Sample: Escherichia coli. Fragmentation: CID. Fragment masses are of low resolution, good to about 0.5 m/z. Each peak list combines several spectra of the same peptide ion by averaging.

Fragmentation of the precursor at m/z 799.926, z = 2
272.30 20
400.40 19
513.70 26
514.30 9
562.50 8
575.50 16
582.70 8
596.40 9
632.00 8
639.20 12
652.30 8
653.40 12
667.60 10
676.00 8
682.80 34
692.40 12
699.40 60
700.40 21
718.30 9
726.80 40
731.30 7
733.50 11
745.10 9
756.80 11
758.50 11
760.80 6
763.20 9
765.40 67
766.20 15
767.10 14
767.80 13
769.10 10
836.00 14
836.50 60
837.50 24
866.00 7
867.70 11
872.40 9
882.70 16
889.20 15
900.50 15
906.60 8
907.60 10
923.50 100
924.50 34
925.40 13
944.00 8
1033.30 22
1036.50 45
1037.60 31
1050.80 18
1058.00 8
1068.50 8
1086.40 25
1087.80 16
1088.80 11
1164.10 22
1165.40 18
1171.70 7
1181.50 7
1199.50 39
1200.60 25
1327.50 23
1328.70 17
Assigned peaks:
272.30 → y2 +PR
400.40 → y3 +K
699.40 → y5 +WL
836.50 → y6 +H
923.50 → y7 +S
1036.50 → y8 +L
582.70 → y9++ +Q
682.80 → y11++ +AE
726.80 → y12++ +S
763.20 → b7
900.50 → b8 +H
1086.40 → b9 +W
1199.50 → b10 +L
1327.50 → b11 +K
906.60 → y7-NH3
1068.50 → b9-H2O
1181.50 → b10-H2O
1171.70 → a10
700.40 → y5 13C
837.50 → y6 13C
924.50 → y7 13C
1037.60 → y8 13C
1200.60 → b10 13C
1328.70 → b11 13C
Match: FSAEQLSHWLKPR (99%)
Modifications: none
Bond coverage: 10 of 12
Protein's organism: Escherichia coli
Residues the ladder does not order: A3-E4, P12-R13